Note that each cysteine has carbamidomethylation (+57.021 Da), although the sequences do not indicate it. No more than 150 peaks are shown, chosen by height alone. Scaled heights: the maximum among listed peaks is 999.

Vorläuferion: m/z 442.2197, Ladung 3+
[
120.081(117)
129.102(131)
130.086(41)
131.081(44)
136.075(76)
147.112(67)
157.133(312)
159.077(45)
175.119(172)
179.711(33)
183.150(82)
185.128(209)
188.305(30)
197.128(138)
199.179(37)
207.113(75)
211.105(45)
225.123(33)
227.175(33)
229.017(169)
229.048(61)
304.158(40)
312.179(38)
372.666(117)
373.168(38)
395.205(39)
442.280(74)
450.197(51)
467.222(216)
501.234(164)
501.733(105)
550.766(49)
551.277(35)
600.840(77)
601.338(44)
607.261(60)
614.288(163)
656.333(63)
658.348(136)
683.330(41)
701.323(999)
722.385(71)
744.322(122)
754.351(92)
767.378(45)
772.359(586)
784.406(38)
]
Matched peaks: 147.11 y1+ +K, 607.26 y4+ +YCH, 744.32 y5+ +H, 372.67 y5++, 501.23 y8++ +SAV, 550.77 y9++ +V, 225.12 b2+ +[-17.0265]-QI, 129.10 y1-H2O+, 130.09 y1-NH3+, 207.11 b2-H2O+, 197.13 a2+, 136.08 Imm-Y, 373.17 y5++ isotope, 501.73 y8++ isotope
Likeliest peptide: [-17.0265]-QIVSAVHYCHK
Match confidence: 0.99
Modifications: cyclisation to pyroglutamate on the N-terminus
Formula: C59H89N17O16S
Theoretical neutral mass: 1323.6394 Da
Precursor mass error: -1.6 ppm
Cleavages seen: 5 of 10
Organism: Homo sapiens
Precursor neutral mass: 1323.637 Da
Residues the ladder does not order: Q1-I2, S4-V6, Y8-H10

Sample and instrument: Species: Homo sapiens. The sample: material: frontal cortex; clinical group: Alzheimer's disease. Cleavage enzyme: trypsin. The instrument in this experiment was Orbitrap Eclipse; ions were fragmented by HCD.